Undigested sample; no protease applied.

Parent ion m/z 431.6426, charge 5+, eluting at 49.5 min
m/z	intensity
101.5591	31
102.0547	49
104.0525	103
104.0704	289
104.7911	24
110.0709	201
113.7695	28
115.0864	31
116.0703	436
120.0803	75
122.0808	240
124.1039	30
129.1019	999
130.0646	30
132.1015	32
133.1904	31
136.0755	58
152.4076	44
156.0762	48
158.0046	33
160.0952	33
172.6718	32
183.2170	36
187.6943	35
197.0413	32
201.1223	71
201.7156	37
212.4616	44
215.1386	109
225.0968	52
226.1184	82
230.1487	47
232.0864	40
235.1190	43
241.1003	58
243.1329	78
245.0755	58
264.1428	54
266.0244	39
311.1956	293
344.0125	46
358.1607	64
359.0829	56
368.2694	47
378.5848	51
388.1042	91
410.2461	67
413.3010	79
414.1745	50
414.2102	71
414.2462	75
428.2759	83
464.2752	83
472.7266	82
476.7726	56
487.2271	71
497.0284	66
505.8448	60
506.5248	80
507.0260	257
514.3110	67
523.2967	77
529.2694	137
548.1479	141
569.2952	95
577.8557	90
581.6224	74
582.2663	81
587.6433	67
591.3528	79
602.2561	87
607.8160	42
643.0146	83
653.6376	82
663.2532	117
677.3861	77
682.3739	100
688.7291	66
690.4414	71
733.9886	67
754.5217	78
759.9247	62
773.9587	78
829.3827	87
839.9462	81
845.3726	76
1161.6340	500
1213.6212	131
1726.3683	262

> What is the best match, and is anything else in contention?
LEDTKLIKGVIVDKDFSHP, secure, 99%

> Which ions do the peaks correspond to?
102.0547,imm. E
110.0709,imm. H
116.0703,y1+
120.0803,imm. F
215.1386,a2+
235.1190,y2-H2O+
243.1329,b2+
358.1607,b3+
472.7266,y8++
487.2271,y4+
523.2967,y14+++
529.2694,y9++
569.2952,b5-H2O+
602.2561,y5+
682.3739,b6-H2O+
845.3726,y7+
1213.6212,y11+

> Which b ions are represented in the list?
b2 and b3.

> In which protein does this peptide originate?
T-complex protein 1 subunit epsilon (CCT5, F1MWD3), residues 219 to 237.

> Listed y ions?
y1, y4, y5, y7, y8, y9, y11 and y14.

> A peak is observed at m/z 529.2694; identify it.
At m/z 529.2694: y9++, corresponding to the last 9 residues (IVDKDFSHP), charge 2+.